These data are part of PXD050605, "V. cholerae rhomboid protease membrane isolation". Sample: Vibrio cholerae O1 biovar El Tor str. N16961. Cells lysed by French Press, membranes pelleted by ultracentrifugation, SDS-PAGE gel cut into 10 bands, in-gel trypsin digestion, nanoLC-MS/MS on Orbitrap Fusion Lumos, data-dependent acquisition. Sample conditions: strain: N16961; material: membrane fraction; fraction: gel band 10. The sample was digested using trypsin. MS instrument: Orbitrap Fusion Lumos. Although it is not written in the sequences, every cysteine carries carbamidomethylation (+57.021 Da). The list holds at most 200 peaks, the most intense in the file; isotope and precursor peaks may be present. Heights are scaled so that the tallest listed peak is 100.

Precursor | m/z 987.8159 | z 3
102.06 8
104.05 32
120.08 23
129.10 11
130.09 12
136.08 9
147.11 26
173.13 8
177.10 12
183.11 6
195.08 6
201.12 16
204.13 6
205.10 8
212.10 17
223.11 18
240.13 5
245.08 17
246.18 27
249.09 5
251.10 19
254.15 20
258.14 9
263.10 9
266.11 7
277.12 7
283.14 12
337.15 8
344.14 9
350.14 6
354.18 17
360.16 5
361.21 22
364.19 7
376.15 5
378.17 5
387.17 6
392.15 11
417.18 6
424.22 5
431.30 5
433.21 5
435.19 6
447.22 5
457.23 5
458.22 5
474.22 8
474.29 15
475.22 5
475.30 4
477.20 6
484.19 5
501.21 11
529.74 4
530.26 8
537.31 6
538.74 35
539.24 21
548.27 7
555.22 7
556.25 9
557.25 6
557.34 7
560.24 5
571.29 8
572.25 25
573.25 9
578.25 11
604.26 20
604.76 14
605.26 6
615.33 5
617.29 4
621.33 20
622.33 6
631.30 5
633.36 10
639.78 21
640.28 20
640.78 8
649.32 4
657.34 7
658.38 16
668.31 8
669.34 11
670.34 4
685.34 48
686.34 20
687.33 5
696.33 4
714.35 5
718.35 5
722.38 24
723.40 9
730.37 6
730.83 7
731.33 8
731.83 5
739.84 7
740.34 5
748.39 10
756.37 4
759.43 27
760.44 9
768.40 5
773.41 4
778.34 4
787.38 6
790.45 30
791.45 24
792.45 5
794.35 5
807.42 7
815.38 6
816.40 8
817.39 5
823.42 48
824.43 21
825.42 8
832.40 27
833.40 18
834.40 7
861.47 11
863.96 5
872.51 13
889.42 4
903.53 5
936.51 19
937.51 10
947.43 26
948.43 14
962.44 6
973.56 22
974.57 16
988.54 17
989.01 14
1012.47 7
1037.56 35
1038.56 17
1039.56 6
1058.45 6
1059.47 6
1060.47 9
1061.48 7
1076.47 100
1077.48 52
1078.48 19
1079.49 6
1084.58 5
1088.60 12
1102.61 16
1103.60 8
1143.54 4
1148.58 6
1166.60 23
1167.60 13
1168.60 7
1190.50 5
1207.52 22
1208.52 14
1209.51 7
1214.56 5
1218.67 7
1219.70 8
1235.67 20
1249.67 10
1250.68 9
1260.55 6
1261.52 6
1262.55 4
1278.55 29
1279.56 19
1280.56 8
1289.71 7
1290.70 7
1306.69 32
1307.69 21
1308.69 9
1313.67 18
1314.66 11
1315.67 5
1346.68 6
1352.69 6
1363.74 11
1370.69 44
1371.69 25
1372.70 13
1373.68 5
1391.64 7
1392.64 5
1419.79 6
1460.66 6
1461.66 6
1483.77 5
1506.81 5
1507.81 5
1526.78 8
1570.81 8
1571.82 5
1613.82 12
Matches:
1. NPAAM[Oxidation]ALFDEMALSLGFETITTM[Oxidation]IDVK | near certain
Modifications: oxidation on M5 and oxidation on M23
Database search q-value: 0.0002
Source protein: Long-chain fatty acid transport protein (VC_1043, Q9KT62)
Observed mass: 2960.426 Da
Fragment annotation: 102.06 immonium E, 104.05 immonium M, 120.08 immonium F, 129.10 y1-H2O, 130.09 y1-NH3, 147.11 y1, 173.13 int. LS-CO, 177.10 int. GF-CO, 183.11 int. LS-H2O, 195.08 b2-NH3, 201.12 int. LS, 205.10 int. GF, 212.10 b2, 240.13 int. PAA, 245.08 int. DE, 246.18 y2, 249.09 int. TM[Oxidation], 258.14 int. SLG, 263.10 int. FD, 266.11 b3-NH3, 277.12 int. FE, 283.14 b3, 337.15 b4-NH3, 350.14 int. TTM[Oxidation], 354.18 b4, 360.16 int. FET-H2O, 361.21 y3, 376.15 int. M[Oxidation]ID, 378.17 int. FET, 435.19 int. GFET, 447.22 int. ALFD, 474.29 y4, 475.22 int. M[Oxidation]IDV, 475.30 y4 isotope, 477.20 int. TM[Oxidation]ID, 484.19 b5-NH3, 501.21 b5, 555.22 b6-NH3, 571.29 int. PAAM[Oxidation]AL, 572.25 b6, 573.25 b6 isotope, 621.33 y5, 622.33 y5 isotope, 657.34 a7, 658.38 y6-CH4SO, 668.31 b7-NH3, 685.34 b7, 686.34 b7 isotope, 722.38 y6, 759.43 y7-CH4SO, 815.38 b8-NH3, 823.42 y7, 824.43 y7 isotope, 832.40 b8, 833.40 b8 isotope, 834.40 b8 2nd isotope, 872.51 y8-CH4SO, 936.51 y8, 937.51 y8 isotope, 947.43 b9, 948.43 b9 isotope, 973.56 y9-CH4SO, 974.57 y9-CH4SO isotope, 1012.47 b10-CH4SO, 1037.56 y9, 1038.56 y9 isotope, 1039.56 y9 2nd isotope, 1076.47 b10, 1077.48 b10 isotope, 1078.48 b10 2nd isotope, 1079.49 b10 3rd isotope, 1102.61 y10-CH4SO, 1103.60 y10-CH4SO isotope, 1148.58 y10-H2O, 1166.60 y10, 1167.60 y10 isotope, 1168.60 y10 2nd isotope, 1207.52 b11, 1208.52 b11 isotope, 1209.51 b11 2nd isotope, 1214.56 b12-CH4SO, 1249.67 y11-CH4SO, 1250.68 y11-CH4SO isotope, 1260.55 b12-H2O, 1261.52 b12-NH3, 1278.55 b12, 1279.56 b12 isotope, 1280.56 b12 2nd isotope, 1306.69 y12-CH4SO, 1307.69 y12-CH4SO isotope, 1308.69 y12-CH4SO 2nd isotope, 1313.67 y11, 1314.66 y11 isotope, 1315.67 y11 2nd isotope, 1370.69 y12, 1371.69 y12 isotope, 1372.70 y12 2nd isotope, 1391.64 b13, 1392.64 b13 isotope, 1460.66 b14-H2O, 1461.66 b14-H2O isotope, 1483.77 y13, 1506.81 y14-CH4SO, 1507.81 y14-CH4SO isotope, 1570.81 y14, 1571.82 y14 isotope